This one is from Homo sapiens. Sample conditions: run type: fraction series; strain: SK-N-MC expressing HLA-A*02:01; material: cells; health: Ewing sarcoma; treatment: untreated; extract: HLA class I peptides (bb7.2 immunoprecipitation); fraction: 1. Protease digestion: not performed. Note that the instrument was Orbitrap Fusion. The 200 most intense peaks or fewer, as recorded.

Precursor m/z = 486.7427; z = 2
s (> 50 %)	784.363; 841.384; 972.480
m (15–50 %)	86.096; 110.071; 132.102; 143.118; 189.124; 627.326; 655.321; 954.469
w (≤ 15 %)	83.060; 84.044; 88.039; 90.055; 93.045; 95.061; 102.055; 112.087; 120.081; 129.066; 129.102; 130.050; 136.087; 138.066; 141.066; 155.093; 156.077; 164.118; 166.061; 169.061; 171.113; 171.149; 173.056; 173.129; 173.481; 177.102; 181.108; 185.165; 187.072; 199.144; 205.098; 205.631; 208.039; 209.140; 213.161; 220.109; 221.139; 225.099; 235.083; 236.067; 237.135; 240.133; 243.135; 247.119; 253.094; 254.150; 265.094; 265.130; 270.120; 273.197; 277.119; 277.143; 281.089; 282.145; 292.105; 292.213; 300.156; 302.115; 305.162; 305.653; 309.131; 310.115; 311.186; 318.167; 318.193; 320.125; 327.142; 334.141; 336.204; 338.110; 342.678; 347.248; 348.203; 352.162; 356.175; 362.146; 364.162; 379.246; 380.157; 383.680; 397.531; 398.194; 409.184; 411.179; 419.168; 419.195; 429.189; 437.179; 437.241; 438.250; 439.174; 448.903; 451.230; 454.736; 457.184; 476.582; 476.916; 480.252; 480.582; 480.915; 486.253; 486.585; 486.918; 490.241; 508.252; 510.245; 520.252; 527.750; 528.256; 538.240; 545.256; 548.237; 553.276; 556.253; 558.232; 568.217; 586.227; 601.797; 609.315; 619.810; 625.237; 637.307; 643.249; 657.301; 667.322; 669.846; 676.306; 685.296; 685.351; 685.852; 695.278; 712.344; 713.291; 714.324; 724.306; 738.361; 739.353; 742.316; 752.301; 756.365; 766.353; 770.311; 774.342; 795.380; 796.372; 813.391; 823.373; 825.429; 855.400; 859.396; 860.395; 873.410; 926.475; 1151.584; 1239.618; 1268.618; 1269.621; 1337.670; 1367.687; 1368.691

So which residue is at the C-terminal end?
Leucine or isoleucine [L/I].

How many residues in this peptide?
9 residues long.

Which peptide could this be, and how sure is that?
VVHDGFEGL (confident, 99%)

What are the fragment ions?
precursor: 972.48
b7: 784.36
b8: 841.38
immonium L/I: 86.10
y2: 189.12
y1: 132.10
b6: 655.32
immonium H: 110.07
a6: 627.33
internal HD: 253.09
b3: 336.20
b5: 508.25
immonium F: 120.08
immonium E: 102.06
b8-H2O: 823.37
immonium E-H2O: 84.04
b4: 451.23
internal HDG: 310.12
internal HDGF: 457.18
a7: 756.37
y7: 774.34
a8: 813.39
y3-H2O: 300.16
internal VH: 237.14
y2-H2O: 171.11
a2: 171.15
internal VHD: 352.16
b3-H2O: 318.19
internal VHDG: 409.18
y3: 318.17
b6-H2O: 637.31
b7-H2O: 766.35
y8: 873.41
internal EG: 187.07
internal EG-H2O: 169.06
internal DGF: 320.13
b2: 199.14
y8-H2O: 855.40
internal VH-CO: 209.14
internal GF-CO: 177.10
internal FE: 277.12
b5-H2O: 490.24
internal GFE: 334.14
internal GF: 205.10
internal HD-CO: 225.10
immonium D: 88.04
internal DG: 173.06
b7-H2O++: 383.68

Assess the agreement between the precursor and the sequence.
The m/z calculates to 486.7429, so the error is -0.4 ppm.

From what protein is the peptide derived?
ATP-dependent 6-phosphofructokinase, liver type (PFKL, P17858), residues 434 to 442 (other genes whose proteins hold it: 1).